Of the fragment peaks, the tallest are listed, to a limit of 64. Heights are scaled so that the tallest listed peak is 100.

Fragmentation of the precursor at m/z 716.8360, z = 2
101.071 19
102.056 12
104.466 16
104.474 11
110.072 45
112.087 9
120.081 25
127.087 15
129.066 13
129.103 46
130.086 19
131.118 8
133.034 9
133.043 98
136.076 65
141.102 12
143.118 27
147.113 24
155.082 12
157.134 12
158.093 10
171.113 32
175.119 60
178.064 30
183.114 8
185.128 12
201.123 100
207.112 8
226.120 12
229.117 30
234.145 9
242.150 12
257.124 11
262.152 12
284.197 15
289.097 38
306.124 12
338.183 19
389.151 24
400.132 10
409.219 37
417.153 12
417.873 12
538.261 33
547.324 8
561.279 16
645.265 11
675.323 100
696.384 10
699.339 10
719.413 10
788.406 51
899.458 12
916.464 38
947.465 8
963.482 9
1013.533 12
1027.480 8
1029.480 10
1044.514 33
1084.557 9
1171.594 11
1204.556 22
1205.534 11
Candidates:
* DLC[Carbamidomethyl]QQIHEAYR, 0.99
Mods: carbamidomethylation on C3 | Organism: Bordetella bronchiseptica | Order taken from the database: D1-L2
Peak identities: 101.071 [Imm-Q] | 102.056 [Imm-E] | 110.072 [Imm-H] | 112.087 [Imm-R-NH3] | 133.043 [Imm-C(cam)] | 136.076 [Imm-Y] | 158.093 [y1-NH3] | 175.119 [y1] | 201.123 [a2] | 229.117 [b2] | 242.150 [internal-QI] | 257.124 [internal-QQ] | 289.097 [internal-C[Carbamidomethyl]Q] | 338.183 [y2] | 389.151 [b3] | 409.219 [y3] | 417.153 [internal-C[Carbamidomethyl]QQ] | 538.261 [y4] | 645.265 [b5] | 675.323 [y5] | 788.406 [y6] | 916.464 [y7] | 1027.480 [y8-NH3] | 1044.514 [y8] | 1204.556 [y9]

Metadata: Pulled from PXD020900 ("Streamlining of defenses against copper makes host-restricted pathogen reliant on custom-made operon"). Material from Bordetella bronchiseptica was analysed. The sample: material: cells; medium: Stainer-Scholte medium. Cleaved with trypsin. Data acquired on Q Exactive.